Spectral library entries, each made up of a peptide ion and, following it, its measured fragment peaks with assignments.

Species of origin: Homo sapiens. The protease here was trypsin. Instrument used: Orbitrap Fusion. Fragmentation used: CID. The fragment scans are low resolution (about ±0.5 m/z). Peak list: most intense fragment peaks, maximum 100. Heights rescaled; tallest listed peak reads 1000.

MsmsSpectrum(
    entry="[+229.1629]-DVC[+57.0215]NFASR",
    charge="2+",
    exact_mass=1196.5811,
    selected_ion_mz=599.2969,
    data=[(717.89,1000,"b4"),(590.36,846),(852.96,822,"y7"),(1040.04,779),(589.89,634,"prec-H2O++"),(935.99,589,"b6"),(1041.06,589),(479.88,542,"y4"),(1039.05,526),(1042.07,504),(864.97,490,"b5"),(1023.06,404,"b7"),(590.85,376),(718.88,369),(853.94,339,"y7 13C"),(753.88,339,"y6"),(344.89,335,"b1"),(1043.03,317),(937.01,307,"b6 13C"),(866.01,246,"b5 13C"),(968.00,225),(577.89,196),(553.37,196),(1024.03,183,"b7 13C"),(576.86,172,"y5-NH3"),(443.86,152,"b2"),(432.85,129),(1043.99,126),(480.88,124),(583.88,117),(968.99,113),(620.91,109),(553.83,105),(574.87,104),(754.88,103,"y6 13C"),(836.97,99),(581.38,93),(580.86,90),(576.33,90),(415.87,89,"a2"),(1004.99,83,"b7-H2O"),(1022.03,83),(575.87,82),(512.88,82),(603.94,80,"b3"),(315.89,79),(229.98,75),(1005.99,67),(584.37,65),(244.87,64),(949.88,64),(854.91,63),(718.32,63),(559.88,62),(578.42,61),(995.08,61),(719.81,60),(581.90,60),(462.87,59,"y4-NH3"),(575.35,58),(587.28,58),(343.91,57),(593.85,56,"y5"),(459.85,52),(418.84,52),(433.31,51),(837.93,50),(863.95,49),(591.35,47),(442.86,46),(592.30,46),(1025.01,46),(918.92,45),(716.90,45),(717.49,45),(937.98,43),(736.90,43,"y6-NH3"),(689.92,42),(589.40,41),(273.00,41),(345.94,40),(444.88,40,"b2 13C"),(579.79,40),(458.60,39),(588.23,39),(468.37,37),(951.02,36),(819.94,36),(525.48,34),(739.51,33),(867.00,33),(621.91,31),(247.97,31),(953.98,31),(820.97,31),(566.80,30),(480.52,30),(261.83,30,"y2"),(1041.68,30),(1039.70,30)]
)
Conf.: confident

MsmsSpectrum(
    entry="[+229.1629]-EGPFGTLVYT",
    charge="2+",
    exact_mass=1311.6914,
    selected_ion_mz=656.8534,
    data=[(596.92,1000),(647.42,987,"prec-H2O++"),(1030.17,704,"b8"),(515.37,666),(647.90,616),(597.41,600),(515.89,362),(1031.17,338,"b8 13C"),(282.87,208,"y2"),(648.39,171),(638.92,131),(931.07,124,"b7"),(597.87,124),(465.87,113),(646.90,107),(466.36,97),(932.08,85,"b7 13C"),(456.84,77),(630.63,77),(578.70,76),(631.09,76),(645.93,69),(596.07,66,"y5"),(637.94,65),(638.43,63),(817.90,60),(581.89,48),(642.45,48),(381.84,46,"y3"),(457.35,45),(635.76,44),(639.85,43),(565.73,42),(648.90,40),(537.99,39),(432.89,39),(819.07,39),(641.07,38),(532.00,38),(516.43,37),(624.88,37),(627.09,36),(633.37,36),(686.88,35),(596.52,34),(640.25,33),(641.61,33),(637.28,32),(639.44,32),(283.90,32),(1032.12,31),(614.64,30),(1029.29,29),(514.84,29),(645.06,29),(773.00,28),(630.29,27),(376.02,26),(624.41,25),(878.97,25),(714.61,25),(588.03,24),(632.86,24),(667.11,24),(540.85,24),(632.05,24),(1031.79,23),(799.93,23),(591.33,23),(684.02,22),(283.39,22),(567.78,22),(494.96,22),(645.37,22),(599.42,21),(582.43,21),(629.29,21),(622.11,21),(644.39,20),(631.63,20),(620.79,20),(613.15,20),(740.95,19),(610.27,19),(762.57,19),(646.44,19),(584.90,19),(607.74,18),(615.56,18),(852.87,18),(748.67,18),(583.73,18),(644.04,18),(598.87,18),(810.65,18),(738.16,18),(606.96,18),(541.95,17),(363.87,17),(633.86,17)]
)
Conf.: probable

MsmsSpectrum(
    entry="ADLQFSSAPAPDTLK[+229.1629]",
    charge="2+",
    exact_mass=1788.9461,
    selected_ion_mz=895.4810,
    data=[(970.15,1000,"y7"),(971.11,407,"y7 13C"),(819.95,382,"b8"),(802.02,377),(802.96,166),(821.00,128),(1041.19,122,"y8"),(877.08,108),(1215.29,84,"y10"),(972.11,79),(783.91,79),(748.95,74,"b7"),(1128.28,69,"y9"),(988.04,62,"b10"),(1042.22,58,"y8 13C"),(784.93,54),(969.14,51),(876.15,48),(877.99,40),(880.52,40),(1414.35,40,"b14"),(873.02,39),(730.91,38,"b7-H2O"),(1129.21,38,"y9 13C"),(878.73,37),(803.90,36),(879.91,35),(574.87,33,"b5"),(1216.30,32,"y10 13C"),(879.38,32),(1362.43,31,"y11"),(375.97,28,"y1"),(989.07,27,"b10 13C"),(862.02,27),(873.94,25),(868.86,25),(661.87,24,"b6"),(590.01,23,"y3"),(792.06,23,"a8"),(846.88,23),(863.62,22),(873.50,22),(820.44,22),(715.92,22),(868.33,21),(766.86,21),(952.09,21,"y7-H2O"),(714.85,21),(712.93,20),(871.51,20),(745.44,20),(749.94,20,"b7 13C"),(865.00,20),(736.96,19),(735.96,19),(882.55,19),(775.96,19),(852.01,19),(1415.39,18,"b14 13C"),(794.41,18),(881.07,18),(777.82,17),(785.91,17),(794.95,17),(821.90,16),(872.48,16),(854.78,16),(688.82,15),(862.94,15),(865.92,15),(882.02,15),(819.46,15),(702.05,15),(805.91,15),(874.86,15),(643.86,15),(846.22,15),(776.90,15),(704.88,15),(883.47,15),(1096.03,15),(765.43,15),(872.01,14),(869.32,14),(672.94,14),(938.12,14),(784.49,14),(836.60,14),(816.05,14),(691.91,14),(771.81,14),(781.01,13),(529.86,13),(1200.09,13),(885.57,13),(706.82,13),(969.67,13),(886.00,13),(733.53,13),(1097.20,13)]
)
Conf.: confident